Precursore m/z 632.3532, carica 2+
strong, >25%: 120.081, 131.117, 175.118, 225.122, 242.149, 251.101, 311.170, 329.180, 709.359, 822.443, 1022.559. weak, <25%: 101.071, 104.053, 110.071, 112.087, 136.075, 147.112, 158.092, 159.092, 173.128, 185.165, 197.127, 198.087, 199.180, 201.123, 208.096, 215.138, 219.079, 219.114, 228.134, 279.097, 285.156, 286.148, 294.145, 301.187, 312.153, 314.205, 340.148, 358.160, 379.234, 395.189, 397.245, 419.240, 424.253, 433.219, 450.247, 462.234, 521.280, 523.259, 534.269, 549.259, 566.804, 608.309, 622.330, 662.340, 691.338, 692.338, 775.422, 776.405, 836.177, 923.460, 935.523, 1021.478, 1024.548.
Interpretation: LQSIITSAFQR
Reliability: 99%
Molecular formula: C56H94N16O17; Matched intensity: 62%; Bond coverage: 8 of 10; Protein match: Glutamate dehydrogenase (gdhA, A0A0K2G876); Position in protein: 373-383; Species: Nitrospira moscoviensis
Peak labels:
mz,ion
101.071,Q immonium
112.087,R-NH3 immonium
120.081,F immonium
158.092,y1-NH3
173.128,internal SI-CO
175.118,y1
197.127,internal IT-H2O
201.123,internal SI
215.138,internal IT
225.122,b2-NH3
242.149,b2
286.148,y2-NH3
301.187,a3
311.170,b3-H2O
312.153,b3-NH3
314.205,internal SII
329.180,b3
424.253,b4-H2O
433.219,y3-NH3
450.247,y3
521.280,y4
566.804,y10-H2O²⁺
608.309,y5
692.338,y6-NH3
709.359,y6
822.443,y7
935.523,y8
1022.559,y9

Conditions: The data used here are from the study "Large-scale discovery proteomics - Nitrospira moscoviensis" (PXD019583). The analysed material came from Nitrospira moscoviensis. Deep discovery proteomics of the nitrite-oxidizing bacterium Nitrospira moscoviensis grown on nitrite in a membrane bioreactor, to confirm expression of a genome-scale metabolic model. A soluble/whole-cell protein digest was split into 8 high pH reversed-phase fractions, and a membrane protein fraction was digested with five protease schemes; each was injected in duplicate. Sample details: run type: fraction series; strain: M-1; genome: NZ_CP011801.1; material: cells; medium: NOB mineral salts medium with nitrite; setting: membrane bioreactor, steady state; extract: soluble protein fraction, high pH reversed-phase fractionated; fraction: high pH fraction 8. For digestion, trypsin was used. The spectra were recorded on Q Exactive.